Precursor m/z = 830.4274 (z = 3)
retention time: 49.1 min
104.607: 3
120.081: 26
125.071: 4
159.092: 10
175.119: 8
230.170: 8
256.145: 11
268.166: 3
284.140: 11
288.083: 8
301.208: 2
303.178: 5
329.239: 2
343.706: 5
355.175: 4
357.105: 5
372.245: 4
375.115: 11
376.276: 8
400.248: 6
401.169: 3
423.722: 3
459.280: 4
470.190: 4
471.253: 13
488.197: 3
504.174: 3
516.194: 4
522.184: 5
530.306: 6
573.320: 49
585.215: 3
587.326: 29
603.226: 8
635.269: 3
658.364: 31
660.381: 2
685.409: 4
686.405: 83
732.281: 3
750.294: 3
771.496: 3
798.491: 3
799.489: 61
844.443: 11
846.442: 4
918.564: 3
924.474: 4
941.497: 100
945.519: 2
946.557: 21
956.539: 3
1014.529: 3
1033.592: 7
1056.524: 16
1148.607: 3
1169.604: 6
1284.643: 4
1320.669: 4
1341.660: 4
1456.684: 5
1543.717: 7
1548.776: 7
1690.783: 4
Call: [TMT6plex]-AASNIIFSN[Deamidated]GDLDPWAGGGIQR [0.99]
Calculated monoisotopic mass: 2488.2549 Da
Error: +2.2 ppm
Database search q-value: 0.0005
Order taken from the database: G18-I20
Ions assigned:
immonium F: 120.081
immonium W: 159.092
y1: 175.119
cleaved tag: 230.170
int(PW-CO): 256.145
int(PW): 284.140
int(N[Deamidated]GD): 288.083
b1: 301.208
y2: 303.178
int(PWA): 355.175
b2: 372.245
int(SN[Deamidated]GD): 375.115
int(N[Deamidated]GDL): 401.169
b3: 459.280
y9 2+: 471.253
y5: 530.306
b4: 573.320
y6: 587.326
y7: 658.364
b5: 686.405
a6: 771.496
b6: 799.489
y8: 844.443
a7: 918.564
y9-NH3: 924.474
y9: 941.497
b7: 946.557
b8: 1033.592
y10: 1056.524
b9: 1148.607
y11: 1169.604
y12: 1284.643
b11: 1320.669
y13: 1341.660
y14: 1456.684
y15: 1543.717
b13: 1548.776
y16: 1690.783

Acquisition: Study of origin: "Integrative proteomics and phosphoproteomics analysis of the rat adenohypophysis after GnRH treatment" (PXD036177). Sample organism: Rattus norvegicus. Experimental condition: material: adenohypophysis; multiplexed conditions: negative control and GnRH (gonadorelin) treated. Enzyme: trypsin. The peptide ions were fragmented by HCD; the mass spectrometer was Q Exactive HF.